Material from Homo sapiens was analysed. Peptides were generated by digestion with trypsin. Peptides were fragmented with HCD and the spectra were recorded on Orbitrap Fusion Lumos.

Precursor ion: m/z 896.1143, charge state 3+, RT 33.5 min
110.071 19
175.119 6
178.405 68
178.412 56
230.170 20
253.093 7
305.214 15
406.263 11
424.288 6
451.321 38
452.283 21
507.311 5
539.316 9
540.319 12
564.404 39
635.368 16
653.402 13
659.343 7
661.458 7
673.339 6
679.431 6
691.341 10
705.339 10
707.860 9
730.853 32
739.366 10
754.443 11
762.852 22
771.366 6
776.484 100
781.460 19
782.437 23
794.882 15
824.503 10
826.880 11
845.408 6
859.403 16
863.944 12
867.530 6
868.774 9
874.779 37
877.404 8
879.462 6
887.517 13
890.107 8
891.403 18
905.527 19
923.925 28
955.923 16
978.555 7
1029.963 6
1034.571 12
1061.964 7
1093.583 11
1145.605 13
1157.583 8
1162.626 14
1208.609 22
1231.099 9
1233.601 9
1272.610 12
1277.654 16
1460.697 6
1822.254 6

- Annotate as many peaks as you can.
  110.071 imm H, 253.093 int(DH), 305.214 tag ion, 406.263 b1, 451.321 y1, 507.311 b2, 564.404 y2, 635.368 b3, 679.431 y3, 705.339 b9(2+), 707.860 y9(2+), 754.443 a4, 762.852 b10(2+), 776.484 y4, 782.437 b4, 826.880 b11(2+), 874.779 p-CH4SO(3+), 887.517 y5-H2O, 890.107 p-H2O(3+), 891.403 b12(2+), 905.527 y5, 955.923 b13(2+), 978.555 b6-CH4SO, 1034.571 y6, 1061.964 b15(2+), 1093.583 b7-CH4SO, 1145.605 y7-NH3, 1157.583 b7, 1162.626 y7, 1208.609 b8-CH4SO, 1272.610 b8, 1277.654 y8, 1460.697 b10-CH4SO

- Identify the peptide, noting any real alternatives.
  (tmtpro)-TTQFLM(ox)DDHDQEEPDLK(tmtpro)
Certainty: 99%

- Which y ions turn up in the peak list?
  y1, y2, y3, y4, y5, y6, y7, y8 and y9.